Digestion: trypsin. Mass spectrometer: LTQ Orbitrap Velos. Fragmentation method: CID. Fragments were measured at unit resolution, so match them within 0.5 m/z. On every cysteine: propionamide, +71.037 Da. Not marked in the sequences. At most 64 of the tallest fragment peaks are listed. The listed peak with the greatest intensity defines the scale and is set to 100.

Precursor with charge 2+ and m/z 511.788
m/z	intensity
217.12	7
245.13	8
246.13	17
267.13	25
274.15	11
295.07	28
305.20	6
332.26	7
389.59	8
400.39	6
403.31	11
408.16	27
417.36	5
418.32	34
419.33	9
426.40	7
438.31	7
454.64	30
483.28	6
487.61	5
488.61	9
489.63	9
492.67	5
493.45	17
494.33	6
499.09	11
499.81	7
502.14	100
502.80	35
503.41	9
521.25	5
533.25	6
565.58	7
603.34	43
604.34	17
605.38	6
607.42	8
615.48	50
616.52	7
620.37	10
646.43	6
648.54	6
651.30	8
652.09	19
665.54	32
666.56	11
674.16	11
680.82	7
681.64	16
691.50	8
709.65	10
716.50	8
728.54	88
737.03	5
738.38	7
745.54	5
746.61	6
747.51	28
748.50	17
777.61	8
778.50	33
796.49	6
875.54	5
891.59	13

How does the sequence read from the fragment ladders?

The neutral mass of the precursor (m/z 511.788, 2+) is 1021.561 Da.

y series, C-terminal residue first, counted from water plus a proton (19.018):
y(n) 332.26: +313.24 = an unresolved gap
y(n) 403.31: +71.05 = A
y(n) 615.48: +212.17 = a mass that would fit D + P, or L/I + V
y(n) 728.54: +113.06 = L/I
y(n) 891.59: +163.05 = Y
End of the y ladder to MH+: 130.98 = M

The b series goes from the N-terminus, and its starting value is a proton (1.007):
b2 295.07: +294.06 = a mass that would fit F + F, or F + M(+15.99), or M + Y, or M(+15.99) + M(+15.99)
b3 408.16: +113.09 = L/I
b4 521.25: +113.09 = L/I
b5 620.37: +99.12 = V
b6 691.50: +71.13 = A
b7 748.50: +57.00 = G
Going from the last b ion to the whole peptide (MH+ minus water): 256.06 = perhaps K/Q + K/Q

Sequence with mass gaps: MYLLVAG<256.06>. L is written for L/I.

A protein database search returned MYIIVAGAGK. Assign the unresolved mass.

AGK weighs 256.154, for the gap of 256.06.
Its calculated mass is 1021.563 Da, and the precursor gives 1021.561.

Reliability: 99%
Fragment assignments:
mz,ion
267.13,a2
295.07,b2
332.26,y4
403.31,y5
408.16,b3
502.80,parent-H2O++
521.25,b4
615.48,y7
616.52,y7 iso1
620.37,b5
691.50,b6
728.54,y8
748.50,b7
891.59,y9